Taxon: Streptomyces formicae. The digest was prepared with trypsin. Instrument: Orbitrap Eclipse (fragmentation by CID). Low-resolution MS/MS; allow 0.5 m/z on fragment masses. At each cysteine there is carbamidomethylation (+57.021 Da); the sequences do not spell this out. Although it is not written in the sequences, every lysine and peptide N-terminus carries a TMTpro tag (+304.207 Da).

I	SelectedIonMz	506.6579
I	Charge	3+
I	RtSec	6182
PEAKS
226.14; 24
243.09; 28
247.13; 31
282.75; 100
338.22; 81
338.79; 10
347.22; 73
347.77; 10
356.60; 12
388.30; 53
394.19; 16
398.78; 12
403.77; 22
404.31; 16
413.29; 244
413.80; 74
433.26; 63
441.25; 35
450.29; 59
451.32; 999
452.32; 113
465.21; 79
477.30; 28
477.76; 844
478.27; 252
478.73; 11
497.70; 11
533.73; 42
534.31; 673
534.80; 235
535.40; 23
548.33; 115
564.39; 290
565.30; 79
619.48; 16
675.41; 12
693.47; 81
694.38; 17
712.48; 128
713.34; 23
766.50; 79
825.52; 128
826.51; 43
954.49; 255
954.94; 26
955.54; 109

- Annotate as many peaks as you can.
  226.14 -> y1++, 282.75 -> y2++, 347.22 -> y3++, 403.77 -> y4++, 413.29 -> b4++, 433.26 -> y1-H2O+, 451.32 -> y1+, 452.32 -> y1+ 13C, 477.30 -> y5++, 478.27 -> b5++, 534.31 -> b6++, 548.33 -> b2-NH3+, 564.39 -> y2+, 693.47 -> y3+, 712.48 -> b3+, 713.34 -> b3+ 13C, 825.52 -> b4+, 826.51 -> b4+ 13C, 954.49 -> b5+

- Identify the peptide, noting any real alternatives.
  IFFLELK
Confidence in the match: 98%

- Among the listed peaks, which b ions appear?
  b3, b4, b5 and b6.

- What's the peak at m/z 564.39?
  You are looking at y2+ at m/z 564.39, which corresponds to the last 2 residues (LK), charge 1+.